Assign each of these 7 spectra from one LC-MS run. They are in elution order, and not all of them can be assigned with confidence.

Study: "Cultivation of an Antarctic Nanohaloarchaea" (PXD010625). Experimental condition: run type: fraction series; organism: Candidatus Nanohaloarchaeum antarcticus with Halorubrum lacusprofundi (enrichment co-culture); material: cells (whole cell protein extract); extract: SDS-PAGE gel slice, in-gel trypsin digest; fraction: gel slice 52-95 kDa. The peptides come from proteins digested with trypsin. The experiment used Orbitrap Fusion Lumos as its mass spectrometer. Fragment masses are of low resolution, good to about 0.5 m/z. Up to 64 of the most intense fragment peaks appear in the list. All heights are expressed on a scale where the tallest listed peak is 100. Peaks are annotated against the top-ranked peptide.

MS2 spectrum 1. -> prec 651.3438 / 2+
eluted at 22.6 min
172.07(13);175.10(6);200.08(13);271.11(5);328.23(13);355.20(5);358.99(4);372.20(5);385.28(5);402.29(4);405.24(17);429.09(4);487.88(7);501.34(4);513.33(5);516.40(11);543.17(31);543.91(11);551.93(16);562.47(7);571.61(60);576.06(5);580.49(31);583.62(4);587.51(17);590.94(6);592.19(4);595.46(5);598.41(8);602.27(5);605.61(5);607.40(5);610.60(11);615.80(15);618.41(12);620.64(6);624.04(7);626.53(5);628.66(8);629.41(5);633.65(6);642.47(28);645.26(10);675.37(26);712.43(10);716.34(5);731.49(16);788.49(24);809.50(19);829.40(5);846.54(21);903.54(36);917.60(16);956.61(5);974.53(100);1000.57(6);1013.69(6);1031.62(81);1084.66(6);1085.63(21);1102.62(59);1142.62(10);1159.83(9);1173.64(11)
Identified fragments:
* 175.10 = y1 +R
* 402.29 = y3 +VK
* 618.41 = y5 +SE
* 731.49 = y6 +L
* 846.54 = y7 +D
* 917.60 = y8 +A
* 974.53 = y9 +G
* 487.88 = y9^2+
* 1102.62 = y10 +Q
* 551.93 = y10^2+
* 1173.64 = y11 +A
* 587.51 = y11^2+
* 200.08 = b2 +(cam)-AA
* 328.23 = b3 +Q
* 513.33 = y4-18
* 829.40 = y7-17
* 956.61 = y9-18
* 1084.66 = y10-18
* 1085.63 = y10-17
* 172.07 = a2
* 642.47 = precursor-18^2+
Sequences that fit:
1. (cam)-AAQGADLSEVKR: 70%
2. something else: 30%
Precursor neutral mass: 1300.673 Da

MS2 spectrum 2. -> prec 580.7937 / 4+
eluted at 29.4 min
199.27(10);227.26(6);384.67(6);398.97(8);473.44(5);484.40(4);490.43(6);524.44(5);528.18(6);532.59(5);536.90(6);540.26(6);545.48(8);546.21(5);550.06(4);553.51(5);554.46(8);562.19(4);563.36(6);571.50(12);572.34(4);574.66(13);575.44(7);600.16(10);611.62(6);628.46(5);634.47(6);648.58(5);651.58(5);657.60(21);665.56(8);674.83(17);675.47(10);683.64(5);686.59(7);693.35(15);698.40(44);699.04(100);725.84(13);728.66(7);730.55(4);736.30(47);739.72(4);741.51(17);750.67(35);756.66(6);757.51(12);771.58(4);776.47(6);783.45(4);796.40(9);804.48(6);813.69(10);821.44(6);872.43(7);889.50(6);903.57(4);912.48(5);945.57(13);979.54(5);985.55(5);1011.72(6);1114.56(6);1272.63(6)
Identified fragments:
* 693.35 = y6
* 821.44 = y7 +K
* 979.54 = y9 +SA
* 490.43 = y9^2+
* 1011.72 = y18^2+
* 674.83 = y18^3+
* 698.40 = y19^3+ +A
* 736.30 = y20^3+ +L
* 227.26 = b2 +IL
* 484.40 = b5 +AGE
* 550.06 = b10^2+
* 813.69 = b15^2+
* 562.19 = y5-18
* 199.27 = a2
Sequences that fit:
1. ILAGEIDRDDLESAKLDAC(cam)SK with an M+1 precursor: 99%
Monoisotopic mass: 2318.1424 Da | Precursor neutral mass: 2319.146 Da (M+1 peak)

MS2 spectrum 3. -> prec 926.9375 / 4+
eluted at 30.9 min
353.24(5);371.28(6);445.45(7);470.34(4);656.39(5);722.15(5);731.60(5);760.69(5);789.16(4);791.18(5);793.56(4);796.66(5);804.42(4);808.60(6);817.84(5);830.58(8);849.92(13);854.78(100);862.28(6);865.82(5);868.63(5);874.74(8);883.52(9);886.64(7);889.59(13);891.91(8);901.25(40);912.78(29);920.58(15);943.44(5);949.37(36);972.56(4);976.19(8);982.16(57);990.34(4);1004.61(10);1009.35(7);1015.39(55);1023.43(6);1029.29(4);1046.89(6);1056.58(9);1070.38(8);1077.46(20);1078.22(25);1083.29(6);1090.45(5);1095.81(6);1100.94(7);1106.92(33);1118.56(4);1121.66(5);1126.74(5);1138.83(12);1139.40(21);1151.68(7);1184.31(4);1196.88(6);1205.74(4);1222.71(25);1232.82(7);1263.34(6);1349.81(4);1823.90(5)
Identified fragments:
* 889.59 = y8
* 445.45 = y8^2+
* 1004.61 = y9 +D
* 1151.68 = y10 +F
* 1222.71 = y11 +A
* 371.28 = b4
* 656.39 = b6 +WV
* 731.60 = b13^2+
* 789.16 = b14^2+ +D
* 901.25 = b23^3+
* 1015.39 = b26^3+ +DAR
* 1205.74 = y11-17
* 949.37 = y24-18^3+
* 353.24 = b4-18
* 1118.56 = b10-17
Sequences that fit:
1. ADPSWVVSHRVNLDEAPEM(cam)YEAFDAREEGVTK: 10%
2. ADPSWVVSHRVNLD(cam)EAPEMYEAFDAREEGVTK: 5%
3. ADPSWVVSHRVNLDE(cam)APEMYEAFDAREEGVTK: 5%
4. ADPSWVVSHRVNLDEAPE(cam)MYEAFDAREEGVTK: 5%
5. something else: 75%
Localization is not certain.
Precursor neutral mass: 3703.721 Da

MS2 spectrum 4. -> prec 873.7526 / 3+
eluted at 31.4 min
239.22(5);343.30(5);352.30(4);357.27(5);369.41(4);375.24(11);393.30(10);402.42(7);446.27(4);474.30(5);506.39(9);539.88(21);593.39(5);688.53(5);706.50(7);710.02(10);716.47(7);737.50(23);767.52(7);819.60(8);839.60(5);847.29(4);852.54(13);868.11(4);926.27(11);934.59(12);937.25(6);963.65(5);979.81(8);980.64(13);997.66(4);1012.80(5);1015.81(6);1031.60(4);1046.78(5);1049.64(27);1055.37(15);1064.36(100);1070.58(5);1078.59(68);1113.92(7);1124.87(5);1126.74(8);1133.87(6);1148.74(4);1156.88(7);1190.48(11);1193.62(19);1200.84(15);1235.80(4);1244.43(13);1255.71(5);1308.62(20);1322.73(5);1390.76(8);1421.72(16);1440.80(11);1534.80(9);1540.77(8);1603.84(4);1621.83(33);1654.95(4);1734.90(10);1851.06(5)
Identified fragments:
* 402.42 = y3 +KVR
* 737.50 = y6 +GYD
* 369.41 = y6^2+
* 852.54 = y7 +D
* 1078.59 = y9 +PE
* 539.88 = y9^2+
* 1193.62 = y10 +D
* 1308.62 = y11 +D
* 1421.72 = y12 +L
* 1534.80 = y13 +L
* 1621.83 = y14 +S
* 1734.90 = y15 +I
* 868.11 = y15^2+
* 1015.81 = y18^2+ +ASH
* 1064.36 = y19^2+ +P
* 710.02 = y19^3+
* 1200.84 = y22^2+ +SSV
* 1244.43 = y23^2+ +S
* 393.30 = b4
* 997.66 = b10
* 1540.77 = b15
* 819.60 = b16^2+ +P
* 506.39 = y13-18^3+
* 1603.84 = y14-18
* 1055.37 = y19-18^2+
* 375.24 = b4-18
* 474.30 = b5-18
Sequences that fit:
1. MSSSVPASHISLLDDPEDGYDKVR with an M+1 precursor: 99%
Monoisotopic mass: 2617.2330 Da | Precursor neutral mass: 2618.236 Da (M+1 peak)

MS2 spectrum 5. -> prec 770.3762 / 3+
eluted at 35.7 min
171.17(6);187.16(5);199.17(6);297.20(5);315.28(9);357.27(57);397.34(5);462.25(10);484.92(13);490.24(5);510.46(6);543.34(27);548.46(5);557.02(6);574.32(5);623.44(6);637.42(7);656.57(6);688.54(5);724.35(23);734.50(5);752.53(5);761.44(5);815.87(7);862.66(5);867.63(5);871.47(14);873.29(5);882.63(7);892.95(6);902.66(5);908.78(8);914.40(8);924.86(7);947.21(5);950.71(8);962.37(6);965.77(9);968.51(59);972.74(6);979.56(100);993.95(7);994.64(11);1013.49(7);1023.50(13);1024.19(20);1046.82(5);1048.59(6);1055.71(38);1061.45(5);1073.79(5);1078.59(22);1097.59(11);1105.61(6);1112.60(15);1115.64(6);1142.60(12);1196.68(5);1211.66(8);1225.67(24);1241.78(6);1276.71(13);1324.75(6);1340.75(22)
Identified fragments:
* 637.42 = y5
* 724.35 = y6 +S
* 871.47 = y7 +F
* 968.51 = y8 +P
* 484.92 = y8^2+
* 1097.59 = y9 +E
* 1196.68 = y10 +V
* 656.57 = y11^2+ +D
* 815.87 = y13^2+ +RY
* 1055.71 = y17^2+
* 199.17 = b2 +VV
* 1112.60 = b9
* 557.02 = b9^2+
* 1211.66 = b10 +V
* 1340.75 = b11 +E
* 993.95 = b17^2+
* 979.56 = b8-18
* 171.17 = a2
Sequences that fit:
1. VVFNAM(ox)RYDVEPFSSVEFR with an M+1 precursor: 99%
Monoisotopic mass: 2307.0994 Da | Precursor neutral mass: 2308.107 Da (M+1 peak)

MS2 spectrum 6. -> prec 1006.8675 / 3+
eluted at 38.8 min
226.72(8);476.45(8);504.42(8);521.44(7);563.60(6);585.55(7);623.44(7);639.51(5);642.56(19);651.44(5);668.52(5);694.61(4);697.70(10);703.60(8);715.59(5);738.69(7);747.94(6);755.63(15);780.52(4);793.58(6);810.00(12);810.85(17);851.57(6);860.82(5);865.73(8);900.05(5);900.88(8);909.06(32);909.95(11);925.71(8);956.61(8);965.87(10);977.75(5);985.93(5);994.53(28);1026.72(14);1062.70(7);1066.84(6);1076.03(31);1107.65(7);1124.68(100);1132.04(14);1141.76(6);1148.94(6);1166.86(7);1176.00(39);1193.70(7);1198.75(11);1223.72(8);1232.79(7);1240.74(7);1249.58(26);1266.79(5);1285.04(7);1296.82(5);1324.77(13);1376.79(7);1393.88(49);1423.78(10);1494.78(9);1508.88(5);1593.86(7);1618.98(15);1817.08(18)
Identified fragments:
* 585.55 = y6
* 642.56 = y7 +G
* 755.63 = y8 +L
* 925.71 = y10 +GI
* 1026.72 = y11 +T
* 563.60 = y12^2+ +V
* 1296.82 = y14 +GN
* 1393.88 = y15 +P
* 697.70 = y15^2+
* 1618.98 = y17 +PK
* 810.00 = y17^2+
* 860.82 = y18^2+ +T
* 1817.08 = y19 +P
* 909.06 = y19^2+
* 965.87 = y20^2+ +L
* 994.53 = y21^2+ +G
* 1176.00 = y24^2+ +SLY
* 1249.58 = y25^2+ +F
* 1285.04 = y26^2+ +A
* 521.44 = b5
* 668.52 = b6 +F
* 1107.65 = y12-18
* 1376.79 = y15-17
* 1166.86 = y24-18^2+
* 504.42 = b5-17
* 651.44 = b6-17
* 1132.04 = b22^2+ or y23^2+
Sequences that fit:
1. YGDNAFSLYGLPTPKPGNVTGILGPNGIGK with an M+1 precursor: 99%
Monoisotopic mass: 3016.5658 Da | Precursor neutral mass: 3017.581 Da (M+1 peak)

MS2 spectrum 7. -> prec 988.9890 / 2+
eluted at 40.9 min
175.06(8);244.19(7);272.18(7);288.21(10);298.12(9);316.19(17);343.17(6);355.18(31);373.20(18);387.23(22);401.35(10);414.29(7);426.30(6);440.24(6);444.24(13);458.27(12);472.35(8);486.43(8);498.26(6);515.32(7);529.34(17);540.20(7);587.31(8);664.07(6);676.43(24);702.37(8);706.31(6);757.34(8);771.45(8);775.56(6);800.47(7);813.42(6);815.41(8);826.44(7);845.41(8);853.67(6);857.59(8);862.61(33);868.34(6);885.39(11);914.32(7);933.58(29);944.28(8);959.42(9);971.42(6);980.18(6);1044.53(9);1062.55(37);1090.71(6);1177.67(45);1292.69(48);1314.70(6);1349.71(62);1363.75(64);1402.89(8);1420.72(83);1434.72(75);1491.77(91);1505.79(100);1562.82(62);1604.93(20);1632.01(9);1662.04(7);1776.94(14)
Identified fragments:
* 175.06 = y1 +R
* 288.21 = y2 +L
* 401.35 = y3 +L
* 529.34 = y4 +Q
* 676.43 = y5 +F
* 862.61 = y6 +W
* 933.58 = y7 +A
* 1062.55 = y8 +E
* 1177.67 = y9 +D
* 1292.69 = y10 +D
* 1363.75 = y11 +A
* 1434.72 = y12 +A
* 1505.79 = y13 +A
* 1604.93 = y14 +V
* 1776.94 = y15 +D(cam)
* 373.20 = b3 +VTD(cam)
* 472.35 = b4 +V
* 800.47 = b8
* 1044.53 = b10 +DE
* 355.18 = b3-18
* 444.24 = a4
* 515.32 = a5
* 1420.72 = a13
* 980.18 = precursor-18^2+
Sequences that fit:
1. VTD(cam)VAAADDEAWFQLLR: 65%
2. VTDVAAAD(cam)DEAWFQLLR: 5%
3. something else: 30%
Localization is not certain.
Precursor neutral mass: 1975.963 Da